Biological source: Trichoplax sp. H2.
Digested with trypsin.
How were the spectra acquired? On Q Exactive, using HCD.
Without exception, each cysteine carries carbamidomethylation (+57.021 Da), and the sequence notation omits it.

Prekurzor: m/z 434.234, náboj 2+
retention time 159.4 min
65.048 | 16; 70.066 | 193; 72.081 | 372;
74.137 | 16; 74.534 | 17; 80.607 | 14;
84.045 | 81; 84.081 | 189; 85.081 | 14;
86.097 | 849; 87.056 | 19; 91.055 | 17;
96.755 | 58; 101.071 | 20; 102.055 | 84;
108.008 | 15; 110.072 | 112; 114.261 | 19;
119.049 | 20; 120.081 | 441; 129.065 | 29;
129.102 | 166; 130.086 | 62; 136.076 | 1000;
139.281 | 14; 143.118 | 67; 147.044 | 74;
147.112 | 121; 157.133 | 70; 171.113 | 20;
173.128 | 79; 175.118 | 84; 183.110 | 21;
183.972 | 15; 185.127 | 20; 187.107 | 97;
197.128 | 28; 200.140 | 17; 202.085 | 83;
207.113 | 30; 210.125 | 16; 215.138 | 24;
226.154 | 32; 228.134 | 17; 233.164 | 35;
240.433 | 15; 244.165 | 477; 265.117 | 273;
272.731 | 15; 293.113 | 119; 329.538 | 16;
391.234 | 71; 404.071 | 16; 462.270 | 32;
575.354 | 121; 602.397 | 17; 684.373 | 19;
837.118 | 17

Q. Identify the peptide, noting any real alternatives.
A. YELAFPK
Confidence in the match: firm, 99%

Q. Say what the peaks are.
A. 147.112 is y1, 244.165 is y2, 391.234 is y3, 462.270 is y4, 575.354 is y5, 293.113 is b2, 129.102 is y1-18, 130.086 is y1-17, 226.154 is y2-18, 265.117 is a2, 157.133 is int(LA-28), 185.127 is int(LA), 70.066 is imm(P), 84.045 is imm(E-18), 84.081 is imm(K-17), 86.097 is imm(L/I), 102.055 is imm(E), 120.081 is imm(F), 136.076 is imm(Y)

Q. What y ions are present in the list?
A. y1, y2, y3, y4 and y5.

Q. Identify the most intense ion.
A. Ion: imm(Y). m/z: 136.076. Corresponds to the immonium ion of tyrosine.

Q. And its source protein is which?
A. Mitochondrial-processing peptidase subunit alpha (TRIADDRAFT_21554, B3RNV1, Trichoplax adhaerens), residues 91 to 97.

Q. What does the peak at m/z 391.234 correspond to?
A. Peak at m/z 391.234, assigned y3: the last 3 residues (FPK), charge 1+.